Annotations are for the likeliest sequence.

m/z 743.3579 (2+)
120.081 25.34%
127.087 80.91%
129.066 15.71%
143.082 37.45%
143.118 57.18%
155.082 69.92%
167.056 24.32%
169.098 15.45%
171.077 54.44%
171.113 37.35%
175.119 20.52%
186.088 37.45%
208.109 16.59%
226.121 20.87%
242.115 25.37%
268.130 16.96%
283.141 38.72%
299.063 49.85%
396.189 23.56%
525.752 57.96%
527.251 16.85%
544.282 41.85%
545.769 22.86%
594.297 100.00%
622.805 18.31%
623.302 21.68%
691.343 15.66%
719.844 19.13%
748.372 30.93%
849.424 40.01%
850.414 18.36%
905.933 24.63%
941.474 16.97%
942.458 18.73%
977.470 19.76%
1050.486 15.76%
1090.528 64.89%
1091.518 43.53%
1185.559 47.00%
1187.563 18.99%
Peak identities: 175.12: y1 | 544.28: y6 | 691.34: y7 | 748.37: y8 | 849.42: y9 | 977.47: y11 | 1090.53: y12 | 545.77: y12(2+) | 1187.56: y13 | 594.30: y13(2+) | 622.81: y14(2+) | 171.08: b2 | 242.12: b3 | 396.19: b5 | 527.25: y6-NH3 | 143.08: a2 | 127.09: internal-GP-CO | 129.07: internal-AG | 155.08: internal-GP | 226.12: internal-AGP | 268.13: internal-GPP(+15.99) | 120.08: immonium F | 623.30: y14(2+) isotope
Best hit: GP(+15.99)AGPP(+15.99)GATGFP(+15.99)GAAGR
Confidence: 55%
Also possible: GPAGP(+15.99)P(+15.99)GATGFP(+15.99)GAAGR - 20%; other - 25%
Observed mass: 1484.701 Da

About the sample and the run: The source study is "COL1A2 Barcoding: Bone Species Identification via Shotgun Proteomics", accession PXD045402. Digest: trypsin. Fragmentation was carried out by HCD, with Q Exactive as the instrument.